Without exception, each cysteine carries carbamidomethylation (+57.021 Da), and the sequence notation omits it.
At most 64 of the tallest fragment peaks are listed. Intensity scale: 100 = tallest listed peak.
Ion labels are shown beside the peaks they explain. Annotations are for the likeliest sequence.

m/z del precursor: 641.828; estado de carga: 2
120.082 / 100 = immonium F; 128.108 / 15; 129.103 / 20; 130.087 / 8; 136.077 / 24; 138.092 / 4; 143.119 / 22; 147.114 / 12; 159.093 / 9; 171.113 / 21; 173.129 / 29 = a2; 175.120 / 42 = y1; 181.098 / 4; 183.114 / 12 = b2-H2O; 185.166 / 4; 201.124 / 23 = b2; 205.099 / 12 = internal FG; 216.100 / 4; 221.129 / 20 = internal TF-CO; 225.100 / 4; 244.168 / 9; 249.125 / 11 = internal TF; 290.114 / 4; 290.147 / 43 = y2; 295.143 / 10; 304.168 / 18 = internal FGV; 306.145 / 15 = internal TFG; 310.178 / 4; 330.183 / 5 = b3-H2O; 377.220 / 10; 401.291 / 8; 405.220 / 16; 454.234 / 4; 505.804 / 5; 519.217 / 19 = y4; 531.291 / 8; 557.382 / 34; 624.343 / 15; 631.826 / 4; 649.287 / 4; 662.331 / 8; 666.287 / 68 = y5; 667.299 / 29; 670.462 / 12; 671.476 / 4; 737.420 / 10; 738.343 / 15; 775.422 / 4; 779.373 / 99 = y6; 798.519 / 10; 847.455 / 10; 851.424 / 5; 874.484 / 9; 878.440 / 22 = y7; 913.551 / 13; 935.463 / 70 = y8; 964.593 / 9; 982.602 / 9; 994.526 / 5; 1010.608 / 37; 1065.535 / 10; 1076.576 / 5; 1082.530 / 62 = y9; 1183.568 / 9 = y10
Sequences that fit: {"VTFGVLFNDDR": "99%"}
Modifications: none | Share of listed intensity explained: 58% | Cleavages seen: 9 of 10 | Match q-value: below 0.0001 | Neutral mass: 1281.641 Da | Stretches of unproven order: N8-D9

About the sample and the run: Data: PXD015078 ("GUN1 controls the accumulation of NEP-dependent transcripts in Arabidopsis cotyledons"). Biological source: Arabidopsis thaliana. Conditions of this sample: strain: Col-0; genotype: wild type; material: seedlings (cotyledons); treatment: lincomycin; time: 6 days after sowing; extract: soluble protein fraction. Proteolysis: trypsin. The peptides were measured on Q Exactive.